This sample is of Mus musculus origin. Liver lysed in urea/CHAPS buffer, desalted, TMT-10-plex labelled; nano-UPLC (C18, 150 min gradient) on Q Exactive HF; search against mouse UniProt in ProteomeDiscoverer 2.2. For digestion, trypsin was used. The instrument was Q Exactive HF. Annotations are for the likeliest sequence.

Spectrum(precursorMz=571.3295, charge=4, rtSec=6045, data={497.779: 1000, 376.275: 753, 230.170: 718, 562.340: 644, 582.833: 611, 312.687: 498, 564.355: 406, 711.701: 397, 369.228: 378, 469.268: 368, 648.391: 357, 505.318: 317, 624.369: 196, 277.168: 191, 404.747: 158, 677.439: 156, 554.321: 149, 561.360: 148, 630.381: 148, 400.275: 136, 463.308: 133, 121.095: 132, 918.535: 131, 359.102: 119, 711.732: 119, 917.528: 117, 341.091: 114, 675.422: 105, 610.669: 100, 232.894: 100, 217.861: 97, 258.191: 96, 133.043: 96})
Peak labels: imm C(cam) = 133.043, cleaved tag = 230.170, b3++ = 277.168, b4++ = 312.687, b5++ = 369.228, y1 = 376.275, b6++ = 404.747, b7++ = 469.268, b8++ = 497.779, y2 = 505.318, b9++ = 554.321, y3 = 562.340, b10++ = 582.833, b4 = 624.369, y4 = 675.422
Sequence: [+229.1629]-VSHALAEGLGVIAC[+57.0215]IGEK[+229.1629]
ID confidence: almost certain
Other candidates: none found
Formula: C95[13C]8H174N24[15N]2O29S
Calculated mass: 2281.2870 Da
Error: +0.8 ppm
Matched intensity: 67%
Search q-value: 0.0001
Neutral mass: 2281.289 Da
Stretches of unproven order: V1-H3, V11-C14
Looks chimeric with: [+229.1629]-FLASVSTVLTSK[+229.1629] (3+, m/z 571.02): y2 = 463.308, b3 = 561.360, y3 = 564.355, b4 = 648.391, y4 = 677.439